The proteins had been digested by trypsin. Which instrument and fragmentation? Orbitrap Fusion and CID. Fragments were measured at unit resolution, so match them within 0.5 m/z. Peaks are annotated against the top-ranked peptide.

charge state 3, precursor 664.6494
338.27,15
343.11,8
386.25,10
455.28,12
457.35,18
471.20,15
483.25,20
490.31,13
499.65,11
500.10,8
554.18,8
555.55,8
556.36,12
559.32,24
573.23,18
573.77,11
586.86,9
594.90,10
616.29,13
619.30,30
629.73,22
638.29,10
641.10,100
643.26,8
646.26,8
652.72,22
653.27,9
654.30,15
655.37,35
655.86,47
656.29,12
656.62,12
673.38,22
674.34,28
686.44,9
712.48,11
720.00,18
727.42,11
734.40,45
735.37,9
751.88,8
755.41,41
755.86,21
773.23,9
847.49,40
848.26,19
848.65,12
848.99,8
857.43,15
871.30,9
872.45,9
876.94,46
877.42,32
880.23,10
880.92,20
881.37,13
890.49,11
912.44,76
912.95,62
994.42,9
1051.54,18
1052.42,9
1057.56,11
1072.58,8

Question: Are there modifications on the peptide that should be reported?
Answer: No reportable modification.

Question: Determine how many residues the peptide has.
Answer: Its length is 18 residues.

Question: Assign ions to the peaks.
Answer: y(17)^3 at 641.10, y(16)^2 at 912.44, y(15)^2 at 876.94, y(6) at 734.40, y(13)^2 at 755.41, y(7) at 847.49, y(5) at 619.30, b(5) at 483.25, y(12)^2 at 720.00, y(9) at 1051.54, b(11)^2 at 573.23, b(9)^2 at 471.20, y(4) at 490.31, a(5) at 455.28, b(10)^2 at 499.65, y(10)^2 at 594.90, y(11)^2 at 638.29, y(9) 13C at 1052.42, y(8) at 994.42, y(6) 13C at 735.37, b(14)^2 at 751.88

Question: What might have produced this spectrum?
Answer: APAGWAYSHGFIDEAMLR [99%]

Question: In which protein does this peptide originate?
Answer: Nitrate reductase (AB1Y20_022761, A0AB34JHZ0), residues 789 to 806.

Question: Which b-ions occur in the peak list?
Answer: b5, b9, b10, b11 and b14.